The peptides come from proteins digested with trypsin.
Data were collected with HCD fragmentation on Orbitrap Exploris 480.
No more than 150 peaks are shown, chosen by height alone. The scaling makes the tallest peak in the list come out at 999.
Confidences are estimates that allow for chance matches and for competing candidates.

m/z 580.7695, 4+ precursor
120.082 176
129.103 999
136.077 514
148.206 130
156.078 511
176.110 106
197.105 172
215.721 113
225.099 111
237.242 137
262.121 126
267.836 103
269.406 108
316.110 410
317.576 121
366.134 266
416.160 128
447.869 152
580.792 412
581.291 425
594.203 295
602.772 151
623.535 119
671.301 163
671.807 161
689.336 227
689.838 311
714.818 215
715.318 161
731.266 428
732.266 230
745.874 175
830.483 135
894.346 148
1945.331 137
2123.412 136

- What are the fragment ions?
  136.077	imm(Y)
156.078	y1
731.266	y5
316.110	y2
689.838	b12++ iso1
594.203	y4
366.134	y5++
732.266	y5 iso1
689.336	b12++
714.818	y11++
120.082	imm(F)
745.874	b13++
197.105	SH-CO internal
671.301	y10++
671.807	y10++ iso1
715.318	y11++ iso1
447.869	y10+++
602.772	y9++
416.160	HYD internal
262.121	FN internal
225.099	SH internal

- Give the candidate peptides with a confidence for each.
  KQQGYSTVSHFNIVHYDC[+57.0215]H
Conf.: 99%
Alternatives: none

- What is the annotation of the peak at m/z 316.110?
  m/z 316.110 is identified as y2, representing the last 2 residues (CH), charge 1+.

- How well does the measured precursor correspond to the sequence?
  By calculation the m/z is 580.7696, which means an error of -0.1 ppm.